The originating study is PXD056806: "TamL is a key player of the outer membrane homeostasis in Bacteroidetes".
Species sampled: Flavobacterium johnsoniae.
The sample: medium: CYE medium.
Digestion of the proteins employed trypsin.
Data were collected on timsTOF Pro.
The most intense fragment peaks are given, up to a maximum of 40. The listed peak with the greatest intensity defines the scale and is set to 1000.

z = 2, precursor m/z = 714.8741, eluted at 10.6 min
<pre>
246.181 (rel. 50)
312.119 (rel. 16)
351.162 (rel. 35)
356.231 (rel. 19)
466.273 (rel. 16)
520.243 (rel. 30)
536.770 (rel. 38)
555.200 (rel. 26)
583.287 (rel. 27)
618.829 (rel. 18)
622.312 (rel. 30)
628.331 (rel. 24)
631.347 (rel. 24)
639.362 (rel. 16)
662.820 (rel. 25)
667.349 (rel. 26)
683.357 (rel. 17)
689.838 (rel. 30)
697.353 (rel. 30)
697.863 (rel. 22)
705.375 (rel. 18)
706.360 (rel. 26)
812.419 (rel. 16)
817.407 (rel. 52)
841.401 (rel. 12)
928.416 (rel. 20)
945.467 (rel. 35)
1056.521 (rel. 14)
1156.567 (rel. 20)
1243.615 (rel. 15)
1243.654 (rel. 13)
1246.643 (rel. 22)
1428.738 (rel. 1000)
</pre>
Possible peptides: {"GKGLQQAEENQVK": "almost certain"}
Mods: none
Molecular formula: C59H101N19O22
Precursor mass error: -2.2 ppm
Explained intensity: 72%
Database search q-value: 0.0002
Protein match: 1-deoxy-D-xylulose-5-phosphate synthase (dxs, A0A1M5GGZ7)
Residues whose order the peaks leave open: G1-K2, G3-L4, A7-E8, E9-Q11, V12-K13
Identified fragments: y2 (246.181), y7 (817.407), y8 (945.467), y11 (1243.615), y11²⁺ (622.312), b4 (356.231), b8 (812.419), b5-H2O (466.273), b11-H2O²⁺ (583.287), p-NH3²⁺ (706.360), p (1428.738)